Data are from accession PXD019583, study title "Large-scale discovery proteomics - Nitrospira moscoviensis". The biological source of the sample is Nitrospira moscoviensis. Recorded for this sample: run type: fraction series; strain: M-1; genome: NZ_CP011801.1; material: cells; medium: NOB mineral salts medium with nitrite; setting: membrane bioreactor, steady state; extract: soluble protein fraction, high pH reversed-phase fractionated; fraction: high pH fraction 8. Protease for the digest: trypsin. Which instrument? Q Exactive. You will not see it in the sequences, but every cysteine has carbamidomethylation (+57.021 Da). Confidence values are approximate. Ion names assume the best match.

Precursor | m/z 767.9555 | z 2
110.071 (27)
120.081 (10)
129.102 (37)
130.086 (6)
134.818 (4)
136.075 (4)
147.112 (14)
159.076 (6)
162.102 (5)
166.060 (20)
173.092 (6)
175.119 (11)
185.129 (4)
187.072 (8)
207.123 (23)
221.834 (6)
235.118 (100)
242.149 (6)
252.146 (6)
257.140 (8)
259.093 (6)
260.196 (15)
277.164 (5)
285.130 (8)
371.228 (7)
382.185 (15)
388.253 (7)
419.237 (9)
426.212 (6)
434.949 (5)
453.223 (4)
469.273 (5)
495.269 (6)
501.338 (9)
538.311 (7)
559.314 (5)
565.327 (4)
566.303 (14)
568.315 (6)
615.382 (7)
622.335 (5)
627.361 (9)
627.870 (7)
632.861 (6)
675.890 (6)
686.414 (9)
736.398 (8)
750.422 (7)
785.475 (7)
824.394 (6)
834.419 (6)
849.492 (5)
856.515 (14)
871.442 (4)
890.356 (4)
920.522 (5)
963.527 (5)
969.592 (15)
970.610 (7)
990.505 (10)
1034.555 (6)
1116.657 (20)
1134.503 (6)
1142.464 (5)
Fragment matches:
147.112  y1
260.196  y2
388.253  y3
501.338  y4
615.382  y5
686.414  y6
785.475  y7
856.515  y8
969.592  y9
1116.657  y10
627.361  y11^2+
675.890  y12^2+
185.129  b2
419.237  b4
566.303  b5
750.422  b7
849.492  b8
920.522  b9
1034.555  b10
129.102  y1-H2O
130.086  y1-NH3
371.228  y3-NH3
565.327  b11-H2O^2+
538.311  a5
242.149  int. AVA
382.185  int. PHF
453.223  int. APHF
469.273  int. NIQL
495.269  int. PHFI
110.071  immonium H
120.081  immonium F
First choice: LAPHFIAVANIQLK
Assignment confidence: very high
Modified residues: none
Elemental formula: C73H119N19O17
Calculated monoisotopic mass: 1533.9031 Da
Precursor error: -4.4 ppm
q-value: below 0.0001
Source protein: Glycine--tRNA ligase beta subunit (glyS, A0A0K2GG37)
Position in protein: 328-341
Species: Nitrospira moscoviensis
Measured neutral mass: 1533.896 Da